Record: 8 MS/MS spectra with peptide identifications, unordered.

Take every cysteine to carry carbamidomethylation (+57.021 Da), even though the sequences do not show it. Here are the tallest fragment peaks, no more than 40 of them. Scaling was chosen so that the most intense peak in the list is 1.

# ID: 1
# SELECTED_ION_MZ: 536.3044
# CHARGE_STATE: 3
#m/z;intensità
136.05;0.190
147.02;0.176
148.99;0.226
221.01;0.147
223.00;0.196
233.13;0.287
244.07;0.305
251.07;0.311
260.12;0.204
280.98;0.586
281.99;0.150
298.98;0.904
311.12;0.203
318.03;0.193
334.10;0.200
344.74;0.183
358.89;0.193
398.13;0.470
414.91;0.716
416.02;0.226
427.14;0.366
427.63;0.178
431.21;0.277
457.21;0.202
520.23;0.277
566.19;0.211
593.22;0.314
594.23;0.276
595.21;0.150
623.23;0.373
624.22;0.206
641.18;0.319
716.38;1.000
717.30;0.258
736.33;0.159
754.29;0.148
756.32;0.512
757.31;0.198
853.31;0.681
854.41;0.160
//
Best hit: IHFVGSLPYGLYLK (prob. 99%)
Theoretical neutral mass: 1605.8919 Da | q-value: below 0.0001
Ion assignments:
853.31: y7
756.32: y6
398.13: b3
623.23: b6-H2O
427.14: y7++
641.18: b6
593.22: y5
251.07: b2
233.13: b2-H2O
260.12: y2
757.31: y6 iso1
223.00: a2
136.05: imm Y
147.02: y1
854.41: y7 iso1
736.33: b7-H2O
754.29: b7

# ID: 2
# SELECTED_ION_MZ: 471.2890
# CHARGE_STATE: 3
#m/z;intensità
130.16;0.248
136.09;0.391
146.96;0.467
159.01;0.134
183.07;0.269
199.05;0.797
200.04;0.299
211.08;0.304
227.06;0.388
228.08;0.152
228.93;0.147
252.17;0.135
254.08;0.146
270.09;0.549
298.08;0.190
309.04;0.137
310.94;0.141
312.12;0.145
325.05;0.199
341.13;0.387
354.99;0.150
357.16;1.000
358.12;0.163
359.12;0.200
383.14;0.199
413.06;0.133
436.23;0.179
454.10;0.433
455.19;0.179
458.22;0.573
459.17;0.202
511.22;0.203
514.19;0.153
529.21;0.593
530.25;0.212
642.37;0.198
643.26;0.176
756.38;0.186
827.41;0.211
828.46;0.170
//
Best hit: LISSLAANLATPIK (prob. 99%)
Theoretical neutral mass: 1410.8446 Da | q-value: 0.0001
Ion assignments:
357.16: y3
199.05: a2
529.21: y5
458.22: y4
146.96: y1
227.06: b2
530.25: y5 iso1
827.41: y8
511.22: y5-H2O
459.17: y4 iso1
383.14: b4-H2O
642.37: y6
756.38: y7
358.12: y3 iso1
514.19: b5

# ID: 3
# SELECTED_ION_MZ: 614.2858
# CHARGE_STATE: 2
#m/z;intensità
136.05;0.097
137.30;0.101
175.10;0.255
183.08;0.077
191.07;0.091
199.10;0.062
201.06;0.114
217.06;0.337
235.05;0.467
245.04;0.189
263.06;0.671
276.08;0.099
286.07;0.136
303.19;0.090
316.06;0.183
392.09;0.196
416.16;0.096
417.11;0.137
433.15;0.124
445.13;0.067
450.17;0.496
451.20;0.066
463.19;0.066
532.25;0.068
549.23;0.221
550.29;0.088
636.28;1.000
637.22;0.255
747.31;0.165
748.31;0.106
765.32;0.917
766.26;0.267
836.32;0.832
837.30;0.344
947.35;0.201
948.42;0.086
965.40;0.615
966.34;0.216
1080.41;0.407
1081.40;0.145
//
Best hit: FDEAESVFQR (prob. 99%)
Theoretical neutral mass: 1226.5568 Da | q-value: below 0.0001
Ion assignments:
636.28: y5
765.32: y6
836.32: y7
263.06: b2
965.40: y8
450.17: y3
235.05: a2
1080.41: y9
837.30: y7 iso1
766.26: y6 iso1
175.10: y1
637.22: y5 iso1
549.23: y4
966.34: y8 iso1
947.35: y8-H2O
392.09: b3
245.04: b2-H2O
747.31: y6-H2O
1081.40: y9 iso1
286.07: y2-NH3
433.15: y3-NH3
303.19: y2
550.29: y4 iso1
532.25: y4-NH3
445.13: b4-H2O
463.19: b4
451.20: y3 iso1

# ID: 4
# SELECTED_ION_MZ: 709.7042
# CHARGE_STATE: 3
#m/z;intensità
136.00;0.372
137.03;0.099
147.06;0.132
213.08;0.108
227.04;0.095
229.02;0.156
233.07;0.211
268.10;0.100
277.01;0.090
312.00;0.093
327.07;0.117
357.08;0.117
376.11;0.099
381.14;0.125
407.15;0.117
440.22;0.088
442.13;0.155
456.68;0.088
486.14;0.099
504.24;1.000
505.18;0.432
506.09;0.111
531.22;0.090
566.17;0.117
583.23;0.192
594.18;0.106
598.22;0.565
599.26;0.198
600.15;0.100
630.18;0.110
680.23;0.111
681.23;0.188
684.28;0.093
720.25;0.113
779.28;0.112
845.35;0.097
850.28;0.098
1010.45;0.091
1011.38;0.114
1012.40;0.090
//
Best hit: LYINLVEVTAYQTDPPYK (prob. 90%)
Theoretical neutral mass: 2126.0936 Da | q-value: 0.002
Ion assignments:
504.24: y4 or b4
136.00: imm Y
583.23: y10-H2O++
147.06: y1
407.15: y3
1011.38: y8
720.25: y6
486.14: b4-H2O or y4-H2O
845.35: b7
277.01: b2
1012.40: y8 iso1

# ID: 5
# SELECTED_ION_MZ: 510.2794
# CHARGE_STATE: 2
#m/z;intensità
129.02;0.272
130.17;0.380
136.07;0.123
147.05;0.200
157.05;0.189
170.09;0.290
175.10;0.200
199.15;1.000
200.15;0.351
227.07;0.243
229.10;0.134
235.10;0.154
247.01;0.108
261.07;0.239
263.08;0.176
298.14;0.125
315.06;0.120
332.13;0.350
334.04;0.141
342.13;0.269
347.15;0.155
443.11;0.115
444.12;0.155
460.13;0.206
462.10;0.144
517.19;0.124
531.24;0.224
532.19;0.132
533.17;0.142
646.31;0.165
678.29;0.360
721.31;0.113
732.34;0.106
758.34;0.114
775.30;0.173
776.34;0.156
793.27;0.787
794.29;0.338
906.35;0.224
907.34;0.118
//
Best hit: LLDFAQANK (prob. 99%)
Theoretical neutral mass: 1018.5447 Da | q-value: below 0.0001
Ion assignments:
199.15: a2
793.27: y7
678.29: y6
332.13: y3
794.29: y7 iso1
129.02: y1-H2O
342.13: b3
227.07: b2
261.07: y2
906.35: y8
531.24: y5
460.13: y4
147.05: y1
775.30: y7-H2O
315.06: y3-NH3
907.34: y8 iso1
443.11: y4-NH3

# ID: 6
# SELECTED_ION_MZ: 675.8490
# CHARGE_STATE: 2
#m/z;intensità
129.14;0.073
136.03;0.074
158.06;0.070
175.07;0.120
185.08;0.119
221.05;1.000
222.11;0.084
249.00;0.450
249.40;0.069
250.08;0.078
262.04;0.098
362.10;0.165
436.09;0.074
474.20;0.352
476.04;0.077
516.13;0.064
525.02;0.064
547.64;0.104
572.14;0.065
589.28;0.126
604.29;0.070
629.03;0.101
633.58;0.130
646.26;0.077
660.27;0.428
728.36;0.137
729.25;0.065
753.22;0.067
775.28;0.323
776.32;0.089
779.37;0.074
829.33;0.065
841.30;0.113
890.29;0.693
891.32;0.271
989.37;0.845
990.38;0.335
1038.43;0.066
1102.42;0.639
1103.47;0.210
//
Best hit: TFIVDDADVLSR (prob. 99%)
Theoretical neutral mass: 1349.6827 Da | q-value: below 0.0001
Ion assignments:
221.05: a2
989.37: y9
890.29: y8
1102.42: y10
249.00: b2
660.27: y6
474.20: y4
990.38: y9 iso1
775.28: y7
891.32: y8 iso1
1103.47: y10 iso1
362.10: b3
589.28: y5
175.07: y1
262.04: y2
776.32: y7 iso1
158.06: y1-NH3
572.14: y5-NH3

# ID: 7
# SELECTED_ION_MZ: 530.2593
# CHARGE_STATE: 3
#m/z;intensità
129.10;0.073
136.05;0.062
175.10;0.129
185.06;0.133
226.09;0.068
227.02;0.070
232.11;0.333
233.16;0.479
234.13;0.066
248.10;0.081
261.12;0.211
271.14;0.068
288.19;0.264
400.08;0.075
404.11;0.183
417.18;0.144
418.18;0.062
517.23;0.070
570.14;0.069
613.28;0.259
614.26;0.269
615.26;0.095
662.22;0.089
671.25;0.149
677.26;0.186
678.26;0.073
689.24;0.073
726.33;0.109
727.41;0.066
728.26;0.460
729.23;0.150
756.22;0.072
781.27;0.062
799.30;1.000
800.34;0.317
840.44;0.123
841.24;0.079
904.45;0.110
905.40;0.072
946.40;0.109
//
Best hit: DPNDDKNIM[+15.9949]LEIR (prob. 99%)
Theoretical neutral mass: 1587.7563 Da | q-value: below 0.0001
Ion assignments:
799.30: b7
728.26: y12-H2O++
800.34: b7 iso1
288.19: y2
677.26: y5
417.18: y3
185.06: a2
175.10: y1
904.45: y7
678.26: y5 iso1
905.40: y7 iso1
517.23: y8++
271.14: y2-NH3
781.27: b7-H2O

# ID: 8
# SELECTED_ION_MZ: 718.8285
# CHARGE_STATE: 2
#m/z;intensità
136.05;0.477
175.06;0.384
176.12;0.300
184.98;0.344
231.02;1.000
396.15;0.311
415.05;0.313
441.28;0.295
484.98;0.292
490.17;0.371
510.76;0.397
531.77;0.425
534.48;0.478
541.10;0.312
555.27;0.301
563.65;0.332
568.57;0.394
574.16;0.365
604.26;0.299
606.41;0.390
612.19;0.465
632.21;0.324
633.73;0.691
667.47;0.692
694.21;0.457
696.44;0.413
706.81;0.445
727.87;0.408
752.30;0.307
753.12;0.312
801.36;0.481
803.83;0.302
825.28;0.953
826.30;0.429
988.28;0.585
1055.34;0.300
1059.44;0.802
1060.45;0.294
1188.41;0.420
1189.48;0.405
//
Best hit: FTEAYFEDMKR (prob. 98%)
Theoretical neutral mass: 1435.6442 Da | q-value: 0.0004
Ion assignments:
231.02: b2-H2O
825.28: y6
1059.44: y8
988.28: y7
136.05: imm Y
612.19: b5
826.30: y6 iso1
1188.41: y9
175.06: y1
1060.45: y8 iso1

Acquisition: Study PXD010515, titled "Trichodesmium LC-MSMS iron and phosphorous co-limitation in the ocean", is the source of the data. Sample source (organism): Trichodesmium erythraeum IMS101. Recorded for this sample: strain: IMS101. Digested with trypsin. Spectrometer: Orbitrap Fusion. The fragment scans are low resolution (about ±0.5 m/z).